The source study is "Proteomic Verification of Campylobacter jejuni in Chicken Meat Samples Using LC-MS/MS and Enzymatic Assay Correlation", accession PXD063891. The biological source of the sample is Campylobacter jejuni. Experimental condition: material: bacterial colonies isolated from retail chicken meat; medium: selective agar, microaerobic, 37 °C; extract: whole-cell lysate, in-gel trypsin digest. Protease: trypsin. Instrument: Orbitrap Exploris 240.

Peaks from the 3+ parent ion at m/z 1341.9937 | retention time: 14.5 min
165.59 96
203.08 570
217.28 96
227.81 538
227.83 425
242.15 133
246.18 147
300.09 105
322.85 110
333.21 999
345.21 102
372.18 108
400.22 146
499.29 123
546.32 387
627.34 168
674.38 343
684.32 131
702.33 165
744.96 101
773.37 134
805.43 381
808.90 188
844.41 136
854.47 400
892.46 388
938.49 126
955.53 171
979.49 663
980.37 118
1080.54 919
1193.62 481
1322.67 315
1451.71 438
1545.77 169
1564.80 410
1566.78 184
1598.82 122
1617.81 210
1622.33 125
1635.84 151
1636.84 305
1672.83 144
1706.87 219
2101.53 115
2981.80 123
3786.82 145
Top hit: LQSAVQNLTSSSNSQAASLEETAAALEEITSSMQNVSVK - confident
Modified residues: none
Chemical formula: C165H279N47O67S
Matched intensity: 65%
Bonds covered: 21 of 38
Observed mass: 4022.959 Da
Fragment annotation:
m/z 242.15: b2
m/z 246.18: y2
m/z 333.21: y3
m/z 372.18: internal-LEE
m/z 400.22: b4
m/z 499.29: b5
m/z 546.32: y5
m/z 627.34: b6
m/z 674.38: y6
m/z 805.43: y7
m/z 854.47: b8
m/z 892.46: y8
m/z 938.49: b9-NH3
m/z 955.53: b9
m/z 979.49: y9
m/z 1080.54: y10
m/z 1193.62: y11
m/z 1322.67: y12
m/z 1451.71: y13
m/z 1545.77: b15
m/z 1564.80: y14
m/z 1617.81: y15-H2O
m/z 1635.84: y15
m/z 1706.87: y16